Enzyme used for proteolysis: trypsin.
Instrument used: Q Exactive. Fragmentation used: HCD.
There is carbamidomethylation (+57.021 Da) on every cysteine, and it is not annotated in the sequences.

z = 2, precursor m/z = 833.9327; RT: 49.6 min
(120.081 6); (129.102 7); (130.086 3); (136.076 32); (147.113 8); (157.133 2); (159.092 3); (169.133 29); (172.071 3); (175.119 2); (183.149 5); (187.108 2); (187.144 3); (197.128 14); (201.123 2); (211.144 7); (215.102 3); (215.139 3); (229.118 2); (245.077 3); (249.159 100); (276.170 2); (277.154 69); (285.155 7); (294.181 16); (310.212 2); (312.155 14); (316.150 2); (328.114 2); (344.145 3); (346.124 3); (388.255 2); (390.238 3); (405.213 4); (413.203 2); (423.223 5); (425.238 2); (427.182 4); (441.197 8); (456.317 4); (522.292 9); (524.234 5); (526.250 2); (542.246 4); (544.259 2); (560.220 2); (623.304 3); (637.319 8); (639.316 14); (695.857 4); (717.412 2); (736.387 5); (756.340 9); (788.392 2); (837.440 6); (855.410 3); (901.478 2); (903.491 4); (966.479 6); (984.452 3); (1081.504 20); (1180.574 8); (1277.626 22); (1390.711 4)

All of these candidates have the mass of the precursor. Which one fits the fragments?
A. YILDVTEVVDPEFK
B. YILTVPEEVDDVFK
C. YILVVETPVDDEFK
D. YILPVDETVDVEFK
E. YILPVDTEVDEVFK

Candidate D. Matched fragment ions of the b and y series: 9 for A, 9 for B, 10 for C, 16 for D and 14 for E.

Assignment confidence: very high
Matched peaks: y1 at 147.113, y2 at 294.181, y3 at 423.223, y4 at 522.292, y5 at 637.319, y6 at 736.387, y7 at 837.440, y8 at 966.479, y9 at 1081.504, y10 at 1180.574, y11 at 1277.626, y11++ at 639.316, y12 at 1390.711, y12++ at 695.857, b2 at 277.154, b3 at 390.238, y1-H2O at 129.102, y1-NH3 at 130.086, y2-H2O at 276.170, y3-H2O at 405.213, a2 at 249.159, PV-CO internal at 169.133, LP-CO internal at 183.149, VD-CO internal at 187.108, PV internal at 197.128, TV internal at 201.123, LP internal at 211.144, VD internal at 215.102, VE internal at 229.118, DE internal at 245.077, LPV internal at 310.212, PVD internal at 312.155, TVD internal at 316.150, DET-H2O internal at 328.114, VDE internal at 344.145, DET internal at 346.124, LPVD internal at 425.238, PVDE internal at 441.197, PVDET internal at 542.246, F immonium at 120.081, Y immonium at 136.076